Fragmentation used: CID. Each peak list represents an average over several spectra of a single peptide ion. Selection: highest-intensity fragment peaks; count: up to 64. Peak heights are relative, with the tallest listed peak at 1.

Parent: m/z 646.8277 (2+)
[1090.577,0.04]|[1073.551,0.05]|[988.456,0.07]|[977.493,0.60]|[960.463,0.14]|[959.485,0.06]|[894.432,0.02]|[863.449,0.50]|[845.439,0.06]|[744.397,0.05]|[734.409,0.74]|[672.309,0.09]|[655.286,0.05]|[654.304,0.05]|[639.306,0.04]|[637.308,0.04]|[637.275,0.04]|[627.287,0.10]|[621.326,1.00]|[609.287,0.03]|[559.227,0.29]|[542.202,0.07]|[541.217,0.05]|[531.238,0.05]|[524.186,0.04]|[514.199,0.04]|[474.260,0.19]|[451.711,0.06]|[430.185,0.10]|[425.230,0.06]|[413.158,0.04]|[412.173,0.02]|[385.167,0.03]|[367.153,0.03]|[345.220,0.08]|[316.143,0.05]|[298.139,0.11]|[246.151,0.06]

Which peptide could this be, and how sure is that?
DSLNEIFEVAR
ID confidence: 99%

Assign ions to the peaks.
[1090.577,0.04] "y9"|[1073.551,0.05] "y9-NH3"|[988.456,0.07] "none"|[977.493,0.60] "y8"|[960.463,0.14] "y8-NH3"|[959.485,0.06] "y8-H2O"|[894.432,0.02] "none"|[863.449,0.50] "y7"|[845.439,0.06] "y7-H2O"|[744.397,0.05] "none"|[734.409,0.74] "y6"|[672.309,0.09] "b6"|[655.286,0.05] "b6-NH3"|[654.304,0.05] "b6-H2O"|[639.306,0.04] "none"|[637.308,0.04] "none"|[637.275,0.04] "none"|[627.287,0.10] "none"|[621.326,1.00] "y5"|[609.287,0.03] "none"|[559.227,0.29] "b5"|[542.202,0.07] "b5-NH3"|[541.217,0.05] "b5-H2O"|[531.238,0.05] "a5"|[524.186,0.04] "none"|[514.199,0.04] "none"|[474.260,0.19] "y4"|[451.711,0.06] "none"|[430.185,0.10] "b4"|[425.230,0.06] "none"|[413.158,0.04] "b4-NH3"|[412.173,0.02] "b4-H2O"|[385.167,0.03] "none"|[367.153,0.03] "none"|[345.220,0.08] "y3"|[316.143,0.05] "b3"|[298.139,0.11] "b3-H2O"|[246.151,0.06] "y2"

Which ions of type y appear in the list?
y2, y3, y4, y5, y6, y7, y8 and y9.

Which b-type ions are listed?
b3, b4, b5 and b6.